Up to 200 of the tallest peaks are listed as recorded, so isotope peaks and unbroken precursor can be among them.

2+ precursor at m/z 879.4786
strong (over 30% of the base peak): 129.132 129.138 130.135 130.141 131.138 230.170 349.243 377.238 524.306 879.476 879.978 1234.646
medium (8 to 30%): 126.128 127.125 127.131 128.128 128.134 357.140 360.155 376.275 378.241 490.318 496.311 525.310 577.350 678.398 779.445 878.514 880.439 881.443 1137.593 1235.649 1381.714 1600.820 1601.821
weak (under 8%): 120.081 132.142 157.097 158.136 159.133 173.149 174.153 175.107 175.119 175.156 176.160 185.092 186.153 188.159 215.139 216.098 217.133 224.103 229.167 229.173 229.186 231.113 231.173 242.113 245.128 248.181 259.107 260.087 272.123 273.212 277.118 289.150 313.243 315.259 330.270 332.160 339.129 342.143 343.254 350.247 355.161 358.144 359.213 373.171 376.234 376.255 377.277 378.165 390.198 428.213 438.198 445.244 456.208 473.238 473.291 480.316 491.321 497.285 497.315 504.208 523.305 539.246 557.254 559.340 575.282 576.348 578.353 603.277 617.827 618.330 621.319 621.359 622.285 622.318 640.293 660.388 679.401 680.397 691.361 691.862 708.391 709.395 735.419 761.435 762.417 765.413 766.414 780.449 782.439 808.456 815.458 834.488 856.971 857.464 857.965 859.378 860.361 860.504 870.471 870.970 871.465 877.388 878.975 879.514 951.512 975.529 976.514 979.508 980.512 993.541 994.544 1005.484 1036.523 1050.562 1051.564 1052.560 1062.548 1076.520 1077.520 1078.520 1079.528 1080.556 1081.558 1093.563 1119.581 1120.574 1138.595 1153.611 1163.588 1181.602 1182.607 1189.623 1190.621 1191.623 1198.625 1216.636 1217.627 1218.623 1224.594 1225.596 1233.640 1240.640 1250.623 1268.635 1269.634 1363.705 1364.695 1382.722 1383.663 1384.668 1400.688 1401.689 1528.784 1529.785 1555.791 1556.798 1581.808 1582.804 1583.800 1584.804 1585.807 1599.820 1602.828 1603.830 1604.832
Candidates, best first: {"[+229.1629]-FFPSGDVTTSNK[+229.1629]": 0.99}
Formula: C74[13C]8H126N16[15N]2O24
Monoisotopic mass: 1756.9401 Da
Explained intensity: 79%
Bonds covered: 10 of 11
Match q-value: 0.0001
Measured neutral mass: 1756.943 Da
Peak identities: 376.275 is y1; 490.318 is y2; 577.350 is y3; 678.398 is y4; 779.445 is y5; 993.541 is y7; 1050.562 is y8; 1137.593 is y9; 1234.646 is y10; 617.827 is y10^2; 1381.714 is y11; 691.361 is y11^2; 377.238 is b1; 524.306 is b2; 621.359 is b3; 708.391 is b4; 765.413 is b5; 979.508 is b7; 1080.556 is b8; 1181.602 is b9; 1268.635 is b10; 473.291 is y2-NH3; 559.340 is y3-H2O; 660.388 is y4-H2O; 761.435 is y5-H2O; 762.417 is y5-NH3; 860.504 is y6-H2O; 975.529 is y7-H2O; 976.514 is y7-NH3; 1119.581 is y9-H2O; 1216.636 is y10-H2O; 1217.627 is y10-NH3; 1363.705 is y11-H2O; 1062.548 is b8-H2O; 1163.588 is b9-H2O; 1250.623 is b10-H2O; 349.243 is a1; 496.311 is a2; 680.397 is a4; 951.512 is a7; 1052.560 is a8; 1153.611 is a9; 1240.640 is a10; 870.471 is parent-H2O^2; 879.476 is parent^2; 157.097 is internal PS-CO; 185.092 is internal PS; 217.133 is internal FP-CO; 224.103 is internal PSG-H2O; 242.113 is internal PSG; 245.128 is internal FP; 260.087 is internal SGD; 272.123 is internal GDV; 332.160 is internal FPS; 357.140 is internal PSGD; 373.171 is internal GDVT; 456.208 is internal PSGDV; 557.254 is internal PSGDVT; 120.081 is immonium F; 230.170 is intact tag; 126.128 is reporter; 127.125 is reporter; 127.131 is reporter; 128.128 is reporter; 128.134 is reporter; 129.132 is reporter; 129.138 is reporter; 130.135 is reporter; 130.141 is reporter; 131.138 is reporter; 132.142 is reporter M+1; 231.173 is intact tag M+1; 350.247 is a1 M+1; 358.144 is internal PSGD M+1; 377.277 is y1 M+1; 378.241 is b1 M+1; 491.321 is y2 M+1; 497.315 is a2 M+1; 525.310 is b2 M+1; 578.353 is y3 M+1; 618.330 is y10^2 M+1; 679.401 is y4 M+1; 691.862 is y11^2 M+1; 709.395 is b4 M+1; 766.414 is b5 M+1; 780.449 is y5 M+1; 870.970 is parent-H2O^2 M+1; 871.465 is parent-H2O^2 M+2; 879.978 is parent^2 M+1; 980.512 is b7 M+1; 994.544 is y7 M+1; 1051.564 is y8 M+1; 1081.558 is b8 M+1; 1138.595 is y9 M+1; 1182.607 is b9 M+1; 1218.623 is y10-NH3 M+1; 1235.649 is y10 M+1; 1269.634 is b10 M+1; 1382.722 is y11 M+1

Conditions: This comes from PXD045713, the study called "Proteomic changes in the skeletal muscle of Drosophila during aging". The sample comes from Drosophila melanogaster. Conditions of this sample: run type: fraction series; strain: w1118; material: thorax (skeletal muscle), male; mixed conditions: age 1 week and 8 weeks; fraction: 6. Proteolysis: trypsin. Data were collected with HCD fragmentation on Orbitrap Fusion.